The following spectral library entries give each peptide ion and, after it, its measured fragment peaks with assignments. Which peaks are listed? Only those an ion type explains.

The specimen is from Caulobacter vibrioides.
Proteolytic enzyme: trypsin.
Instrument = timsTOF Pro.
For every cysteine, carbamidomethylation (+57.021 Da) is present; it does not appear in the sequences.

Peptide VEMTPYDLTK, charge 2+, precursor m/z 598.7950
443.192/0.04 b4-H2O; 461.206/0.03 b4; 476.267/0.03 y4; 540.251/0.03 b5-H2O; 590.277/0.08 parent-NH3 2+; 621.322/0.03 y5-H2O; 718.375/0.05 y6-H2O; 736.384/1.00 y6
837.432/0.59 y7; 950.473/0.05 y8-H2O; 968.471/0.78 y8; 1079.509/0.03 y9-H2O; 1097.518/0.29 y9
Estimated probability: 0.99

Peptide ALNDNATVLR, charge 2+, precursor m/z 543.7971
288.200/0.04 y2; 387.270/0.05 y3; 415.158/0.02 internal NDNA; 443.220/0.02 y8-NH3 2+; 488.316/0.22 y4; 508.280/0.03 y9 2+; 511.208/0.02 b5-NH3; 541.342/0.02 y5-H2O
559.357/0.17 y5; 656.371/0.03 y6-NH3; 673.397/0.35 y6; 682.308/0.04 b7-H2O; 771.385/0.04 y7-NH3; 781.380/0.02 b8-H2O; 788.423/0.43 y7; 799.396/0.05 b8
884.466/0.03 y8-H2O; 885.436/0.21 y8-NH3; 902.465/1.00 y8; 998.526/0.03 y9-NH3; 1086.583/0.04 parent
Estimated probability: 0.99

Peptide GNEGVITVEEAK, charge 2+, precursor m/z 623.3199
341.104/0.06 b4-NH3; 476.241/0.08 y4; 528.779/0.09 y10-H2O 2+; 575.297/0.04 y5; 614.814/0.15 parent-NH3 2+; 676.349/0.39 y6; 789.428/1.00 y7; 888.499/0.06 y8
927.507/0.16 y9-H2O; 1074.561/0.22 y10
Estimated probability: 0.99

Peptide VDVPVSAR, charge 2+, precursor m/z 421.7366
265.156/0.05 y5 2+; 314.166/0.02 b3; 316.155/0.01 y3-NH3; 333.187/0.10 y3; 414.247/0.01 y4-H2O; 432.254/0.13 y4; 512.283/0.05 y5-NH3; 529.308/1.00 y5
628.375/0.16 y6; 743.401/0.24 y7
Estimated probability: 0.99